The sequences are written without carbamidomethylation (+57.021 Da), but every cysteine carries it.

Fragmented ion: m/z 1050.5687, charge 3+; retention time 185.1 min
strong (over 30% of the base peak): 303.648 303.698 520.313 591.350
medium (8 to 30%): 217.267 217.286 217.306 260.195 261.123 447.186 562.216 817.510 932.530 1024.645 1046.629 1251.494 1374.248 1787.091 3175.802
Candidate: APSFDDLSTSTEILETGIKVIDLLAPYLK (weak)
Measured neutral mass: 3148.684 Da
Matched peaks:
260.195  y2
520.313  y4
591.350  y5
817.510  y7
932.530  y8
1374.248  y25 2+
261.123  internal PY
447.186  internal PSFD
562.216  internal PSFDD

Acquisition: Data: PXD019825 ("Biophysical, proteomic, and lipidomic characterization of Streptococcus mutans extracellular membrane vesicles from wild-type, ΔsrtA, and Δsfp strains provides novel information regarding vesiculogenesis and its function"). Derived from Streptococcus mutans serotype C. Conditions of this sample: material: cytoplasmic membrane; medium: Terleckyj defined medium; genotype: wild type. Protease used: trypsin. The instrument used was Q Exactive HF.